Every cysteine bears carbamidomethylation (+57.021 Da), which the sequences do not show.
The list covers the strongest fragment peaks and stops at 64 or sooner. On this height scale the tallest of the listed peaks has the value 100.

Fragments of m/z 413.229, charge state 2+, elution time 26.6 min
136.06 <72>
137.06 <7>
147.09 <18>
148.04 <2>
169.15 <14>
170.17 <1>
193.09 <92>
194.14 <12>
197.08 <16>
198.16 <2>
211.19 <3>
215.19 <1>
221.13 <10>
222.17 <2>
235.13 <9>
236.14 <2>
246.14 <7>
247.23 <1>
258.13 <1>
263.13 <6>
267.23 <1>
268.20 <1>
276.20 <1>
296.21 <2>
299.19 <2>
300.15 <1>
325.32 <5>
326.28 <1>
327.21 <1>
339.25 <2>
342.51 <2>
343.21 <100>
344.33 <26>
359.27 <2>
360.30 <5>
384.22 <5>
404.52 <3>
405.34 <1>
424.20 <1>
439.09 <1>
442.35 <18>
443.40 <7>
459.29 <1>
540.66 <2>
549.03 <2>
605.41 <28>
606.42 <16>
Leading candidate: GYYVPVK
Certainty: 0.98
Mods: none | Chemical formula: C41H60N8O10 | Calculated mass: 824.4432 Da | Intensity explained: 70% | Measured neutral mass: 824.443 Da | Residues whose order the peaks leave open: G1-Y2
Ion assignments:
m/z 147.09: y1
m/z 246.14: y2
m/z 343.21: y3
m/z 442.35: y4
m/z 605.41: y5
m/z 221.13: b2
m/z 384.22: b3
m/z 325.32: y3-H2O
m/z 193.09: a2
m/z 136.06: Imm-Y
m/z 443.40: y4 isotope

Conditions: Sample from Arabidopsis thaliana. Affinity proteomics to find proteins associated with the calcium-dependent protein kinase CPK28 in Arabidopsis. YFP-tagged CPK28 was immunoprecipitated from complementing transgenic lines and compared with control baits CPK5-YFP, NSL1-YFP and Lti6B-GFP across three independent experimental replicates. Experimental condition: extract: anti-GFP immunoprecipitation. Digestion: trypsin. These spectra were measured on Orbitrap Fusion. Fragment masses are of low resolution, good to about 0.5 m/z.